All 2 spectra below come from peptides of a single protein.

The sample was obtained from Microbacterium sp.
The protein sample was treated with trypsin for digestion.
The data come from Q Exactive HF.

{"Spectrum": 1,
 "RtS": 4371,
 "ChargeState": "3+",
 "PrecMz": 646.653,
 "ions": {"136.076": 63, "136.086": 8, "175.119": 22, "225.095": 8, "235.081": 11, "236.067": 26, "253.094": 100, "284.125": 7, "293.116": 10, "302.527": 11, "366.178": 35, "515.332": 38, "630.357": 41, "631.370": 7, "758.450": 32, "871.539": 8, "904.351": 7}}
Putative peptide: DHLYEMDYLKDGIGLR 99%
Interpreted peaks: 136.076 immonium Y, 175.119 y1+, 225.095 a2+, 235.081 b2-H2O+, 253.094 b2+, 293.116 int YE, 366.178 b3+, 515.332 y5+, 630.357 y6+, 758.450 y7+, 871.539 y8+, 904.351 b7+

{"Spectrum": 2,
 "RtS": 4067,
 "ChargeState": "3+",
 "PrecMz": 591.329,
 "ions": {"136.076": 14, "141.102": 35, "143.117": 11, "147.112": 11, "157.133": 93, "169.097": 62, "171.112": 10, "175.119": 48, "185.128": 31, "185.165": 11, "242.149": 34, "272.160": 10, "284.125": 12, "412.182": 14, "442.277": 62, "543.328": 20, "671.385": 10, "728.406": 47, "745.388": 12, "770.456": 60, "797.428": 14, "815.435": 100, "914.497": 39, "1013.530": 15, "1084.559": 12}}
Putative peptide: ALGMTTGIIVSGQTPAVR 99%
Interpreted peaks: 141.102 int PA-CO, 143.117 int LG-CO, 157.133 a2+, 169.097 int PA, 171.112 int LG, 175.119 y1+, 185.128 b2+, 242.149 b3+, 272.160 int TGI, 442.277 y4+, 543.328 y5+, 671.385 y6+, 728.406 y7+, 745.388 b8+, 797.428 y8-H2O+, 815.435 y8+, 914.497 y9+

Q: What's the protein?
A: Protein translocase subunit SecA (secA, A0AAJ5V9M0, Microbacterium maritypicum).

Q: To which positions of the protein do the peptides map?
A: ALGMTTGIIVSGQTPAVR (148-165), DHLYEMDYLKDGIGLR (777-792).

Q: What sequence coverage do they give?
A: The coverage comes to 34 of 933 residues, or 4%.